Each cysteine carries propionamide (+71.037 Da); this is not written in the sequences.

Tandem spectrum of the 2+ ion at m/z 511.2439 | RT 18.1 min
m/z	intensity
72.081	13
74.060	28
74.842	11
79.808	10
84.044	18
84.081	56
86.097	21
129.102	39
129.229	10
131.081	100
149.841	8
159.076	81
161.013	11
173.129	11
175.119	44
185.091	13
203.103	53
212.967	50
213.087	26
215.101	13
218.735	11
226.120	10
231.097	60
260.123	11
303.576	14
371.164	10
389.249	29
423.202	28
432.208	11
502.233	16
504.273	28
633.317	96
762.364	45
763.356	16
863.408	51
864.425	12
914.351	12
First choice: SATEEDTIR
Estimated probability: 99%
Mods: none
Calculated mass: 1020.4724 Da
Explained intensity: 69%
Bonds covered: 6 of 8
Order taken from the database: S1-A2, T7-I8
Annotated peaks: imm. T = 74.060, imm. E-H2O = 84.044, imm. L/I = 86.097, a2 = 131.081, b2 = 159.076, y1 = 175.119, TE-CO internal = 203.103, TE-H2O internal = 213.087, TE internal = 231.097, b3 = 260.123, y3 = 389.249, y7-H2O²⁺ = 423.202, y7²⁺ = 432.208, precursor-H2O²⁺ = 502.233, y4 = 504.273, y5 = 633.317, y6 = 762.364, y7 = 863.408

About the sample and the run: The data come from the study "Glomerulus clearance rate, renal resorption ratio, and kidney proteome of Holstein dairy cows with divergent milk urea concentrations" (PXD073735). The sample originates from Bos taurus. Sample details: strain: German Holstein; material: kidney cortex and medulla; medium: total mixed ration, 15% crude protein. Digested with trypsin. The spectra were recorded on Q Exactive HF.